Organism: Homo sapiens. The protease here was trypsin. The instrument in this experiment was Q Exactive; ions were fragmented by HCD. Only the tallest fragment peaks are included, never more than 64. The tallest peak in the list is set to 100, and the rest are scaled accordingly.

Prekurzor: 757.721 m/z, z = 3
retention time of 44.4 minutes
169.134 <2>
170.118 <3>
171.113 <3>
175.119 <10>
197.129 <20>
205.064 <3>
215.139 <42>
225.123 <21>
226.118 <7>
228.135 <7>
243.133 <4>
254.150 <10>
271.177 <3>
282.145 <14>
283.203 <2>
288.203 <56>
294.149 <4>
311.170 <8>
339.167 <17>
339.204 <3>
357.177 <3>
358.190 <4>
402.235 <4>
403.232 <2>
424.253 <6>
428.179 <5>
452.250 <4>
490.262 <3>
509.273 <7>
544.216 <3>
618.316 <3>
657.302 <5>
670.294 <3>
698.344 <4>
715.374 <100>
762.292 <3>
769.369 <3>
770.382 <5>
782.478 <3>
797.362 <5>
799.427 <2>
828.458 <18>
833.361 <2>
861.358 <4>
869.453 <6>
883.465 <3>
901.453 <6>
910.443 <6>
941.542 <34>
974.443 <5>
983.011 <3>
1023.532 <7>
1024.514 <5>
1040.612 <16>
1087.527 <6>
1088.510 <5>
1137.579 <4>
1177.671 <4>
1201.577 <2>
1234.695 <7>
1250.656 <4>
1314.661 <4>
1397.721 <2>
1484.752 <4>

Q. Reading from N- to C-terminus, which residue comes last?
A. Arginine (R)

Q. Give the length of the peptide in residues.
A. Its length is 21 residues.

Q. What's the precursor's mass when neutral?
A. 2270.141 Da. Working: subtract the proton mass 1.00728 from the m/z, then multiply by 3.

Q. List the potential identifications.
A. ELGGLGM(ox)LSM(diox)GHVLIPQSDLR
ID confidence: highly likely, 90%

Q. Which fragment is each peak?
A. 171.113 internal-LG, 175.119 y1, 205.064 internal-GM(ox), 215.139 a2, 225.123 b2-H2O, 226.118 internal-PQ, 228.135 internal-LGG, 243.133 b2, 271.177 y2-NH3, 282.145 b3-H2O, 288.203 y2, 339.167 b4-H2O, 339.204 internal-IPQ, 357.177 b4, 358.190 y6++, 403.232 y3, 428.179 internal-PQSD, 452.250 b5-H2O, 490.262 y4, 509.273 b6-H2O, 618.316 y5, 698.344 y6-NH3, 715.374 y6, 799.427 y14++, 828.458 y7, 869.453 y16-CH4SO++, 901.453 y16++, 941.542 y8, 1040.612 y9, 1177.671 y10, 1234.695 y11, 1397.721 y12, 1484.752 y13

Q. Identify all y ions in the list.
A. y1, y2, y3, y4, y5, y6, y7, y8, y9, y10, y11, y12, y13, y14 and y16.

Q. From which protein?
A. Pre-mRNA-processing-splicing factor 8 (PRPF8, Q6P2Q9), residues 1321 to 1341.

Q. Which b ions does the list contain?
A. b2 and b4.

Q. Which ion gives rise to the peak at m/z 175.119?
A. The peak at m/z 175.119 belongs to y1, i.e. the last residue (R), charge 1+.